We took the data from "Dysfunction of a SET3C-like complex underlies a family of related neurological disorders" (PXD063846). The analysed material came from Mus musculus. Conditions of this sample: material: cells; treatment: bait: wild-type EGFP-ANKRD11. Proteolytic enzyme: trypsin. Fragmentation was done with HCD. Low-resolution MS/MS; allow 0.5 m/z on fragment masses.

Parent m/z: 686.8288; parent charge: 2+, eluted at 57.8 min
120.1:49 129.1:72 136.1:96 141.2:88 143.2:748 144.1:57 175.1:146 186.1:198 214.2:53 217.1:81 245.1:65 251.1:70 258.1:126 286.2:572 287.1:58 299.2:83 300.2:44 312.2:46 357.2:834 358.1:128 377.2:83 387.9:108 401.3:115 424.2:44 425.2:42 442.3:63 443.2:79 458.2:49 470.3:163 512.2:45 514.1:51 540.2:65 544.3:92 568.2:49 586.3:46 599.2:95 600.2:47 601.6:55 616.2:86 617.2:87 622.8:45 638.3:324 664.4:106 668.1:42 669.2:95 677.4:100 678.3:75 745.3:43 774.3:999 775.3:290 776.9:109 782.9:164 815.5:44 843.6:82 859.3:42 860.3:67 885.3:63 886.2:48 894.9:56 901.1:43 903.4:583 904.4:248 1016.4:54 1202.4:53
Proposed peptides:
1) (cam)-LDAIEPYHSDR [0.85]
2) none of these [0.15]
Calculated mass: 1371.6419 Da
Fragment ions:
120.1 49 ?
129.1 72 ?
136.1 96 Y immonium
141.2 88 ?
143.2 748 a1
144.1 57 ?
175.1 146 y1
186.1 198 ?
214.2 53 ?
217.1 81 ?
245.1 65 ?
251.1 70 ?
258.1 126 a2
286.2 572 b2
287.1 58 ?
299.2 83 ?
300.2 44 ?
312.2 46 ?
357.2 834 b3
358.1 128 b3 13C
377.2 83 y3
387.9 108 y6^2
401.3 115 ?
424.2 44 ?
425.2 42 ?
442.3 63 a4
443.2 79 ?
458.2 49 ?
470.3 163 b4
512.2 45 ?
514.1 51 y4
540.2 65 ?
544.3 92 y9^2
568.2 49 ?
586.3 46 ?
599.2 95 b5
600.2 47 b5 13C
601.6 55 ?
616.2 86 ?
617.2 87 ?
622.8 45 ?
638.3 324 ?
664.4 106 ?
668.1 42 ?
669.2 95 ?
677.4 100 y5
678.3 75 ?
745.3 43 ?
774.3 999 y6
775.3 290 y6 13C
776.9 109 ?
782.9 164 ?
815.5 44 ?
843.6 82 ?
859.3 42 b7
860.3 67 ?
885.3 63 y7-18
886.2 48 ?
894.9 56 ?
901.1 43 ?
903.4 583 y7
904.4 248 y7 13C
1016.4 54 y8
1202.4 53 y10